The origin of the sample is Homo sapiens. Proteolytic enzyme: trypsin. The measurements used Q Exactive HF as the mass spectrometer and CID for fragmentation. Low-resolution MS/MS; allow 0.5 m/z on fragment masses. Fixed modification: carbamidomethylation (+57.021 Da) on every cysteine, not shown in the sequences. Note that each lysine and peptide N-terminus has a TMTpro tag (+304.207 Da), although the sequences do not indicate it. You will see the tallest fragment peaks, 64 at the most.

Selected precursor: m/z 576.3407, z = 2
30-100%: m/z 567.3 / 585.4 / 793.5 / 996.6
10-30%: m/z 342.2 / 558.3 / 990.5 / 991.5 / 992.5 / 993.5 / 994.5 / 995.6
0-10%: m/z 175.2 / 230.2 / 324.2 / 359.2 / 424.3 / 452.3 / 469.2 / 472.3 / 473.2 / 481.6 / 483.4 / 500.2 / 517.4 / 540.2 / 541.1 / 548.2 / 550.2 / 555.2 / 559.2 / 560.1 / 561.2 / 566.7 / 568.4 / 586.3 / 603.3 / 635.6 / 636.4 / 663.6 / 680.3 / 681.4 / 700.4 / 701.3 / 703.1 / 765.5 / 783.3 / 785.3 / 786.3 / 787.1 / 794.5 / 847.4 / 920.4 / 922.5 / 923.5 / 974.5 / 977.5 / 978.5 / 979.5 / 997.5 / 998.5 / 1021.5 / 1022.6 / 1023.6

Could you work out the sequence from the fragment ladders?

Converting the precursor at m/z 576.3407 (2+) to neutral mass gives 1150.667 Da.

The y ladder begins at 19.018 (water plus a proton) and is read from the C-terminus:
y1 175.2: +156.2 = R
y3 359.2: +184.0 = maybe A + L/I, or P + S; order not shown
y4 472.3: +113.1 = L/I
y5 585.4: +113.1 = L/I
y6 700.4: +115.0 = D
Going from the last y ion to the whole peptide (MH+): 451.3 = F with the terminal +304.21

b ladder (N-terminus first), start = proton (1.007):
b1 452.3: +451.3 = F with the terminal +304.21
b3 680.3: +228.0 = maybe D + L/I, or E + V, or M + P, or N + N; order not shown
b4 793.5: +113.2 = L/I
b6 977.5: +184.0 = maybe A + L/I, or P + S; order not shown
Last b ion to MH+ minus water: 156.2 = R

Sequence with mass gaps: FDLL(184.0 Da)R. I and L are not distinguished.

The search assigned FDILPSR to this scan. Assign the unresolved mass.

PS accounts for the 184.0 gap (calc. 184.085).
Peptide mass: 1150.667 Da (calculated).

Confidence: 0.99
Ion assignments: 175.2 [y1]; 359.2 [y3]; 472.3 [y4]; 585.4 [y5]; 700.4 [y6]; 452.3 [b1]; 680.3 [b3]; 793.5 [b4]; 977.5 [b6]; 342.2 [y3-NH3]; 586.3 [y5 M+1]; 681.4 [b3 M+1]; 701.3 [y6 M+1]; 794.5 [b4 M+1]; 978.5 [b6 M+1]